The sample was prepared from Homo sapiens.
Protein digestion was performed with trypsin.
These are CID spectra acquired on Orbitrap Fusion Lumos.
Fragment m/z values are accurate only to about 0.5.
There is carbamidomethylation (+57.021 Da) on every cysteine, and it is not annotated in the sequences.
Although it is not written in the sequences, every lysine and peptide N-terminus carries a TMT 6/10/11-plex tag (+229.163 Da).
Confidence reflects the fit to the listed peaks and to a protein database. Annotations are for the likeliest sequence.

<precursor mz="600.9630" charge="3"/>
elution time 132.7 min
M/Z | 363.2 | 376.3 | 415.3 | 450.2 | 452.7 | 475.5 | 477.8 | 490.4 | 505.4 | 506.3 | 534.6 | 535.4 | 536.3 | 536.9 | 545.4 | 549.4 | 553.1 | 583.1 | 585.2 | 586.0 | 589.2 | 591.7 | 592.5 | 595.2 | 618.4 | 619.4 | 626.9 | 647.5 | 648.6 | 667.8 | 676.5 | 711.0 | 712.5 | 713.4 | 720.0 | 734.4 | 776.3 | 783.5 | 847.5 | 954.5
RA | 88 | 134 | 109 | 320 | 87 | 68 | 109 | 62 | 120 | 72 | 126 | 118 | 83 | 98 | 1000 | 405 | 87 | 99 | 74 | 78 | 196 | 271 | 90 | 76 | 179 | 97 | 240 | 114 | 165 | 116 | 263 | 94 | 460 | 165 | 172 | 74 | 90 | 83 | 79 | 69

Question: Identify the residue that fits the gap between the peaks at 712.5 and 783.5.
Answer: Subtraction gives 71.0, which matches the residue mass of alanine (A) (71.0).

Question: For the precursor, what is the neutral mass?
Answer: With 1.00728 as the proton mass, (m/z − 1.00728) × 3 = 1799.867 Da.

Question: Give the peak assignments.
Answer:
- y3 +MGR, 363.2
- y4 +S, 450.2
- y5 +V, 549.4
- y6 +Y, 712.5
- y7 +A, 783.5
- y9 +GN, 954.5
- y9++, 477.8
- y10++ +L, 534.6
- b3 +ACW, 647.5
- b4 +S, 734.4
- b5 +L, 847.5
- b8++ +GNA, 545.4
- b9++ +Y, 626.9
- b10++ +V, 676.5
- b11++ +S, 720.0
- b11-H2O++, 711.0
- parent-H2O+++, 595.2
- y6 isotope, 713.4

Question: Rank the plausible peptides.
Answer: ACWSLGNAYVSMGR
Estimated confidence: firm
Not ruled out: none found

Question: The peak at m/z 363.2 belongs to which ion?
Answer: mz=363.2; ion=y3; description=the last 3 residues (MGR), charge 1+

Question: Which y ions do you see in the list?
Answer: y3, y4, y5, y6, y7, y9 and y10.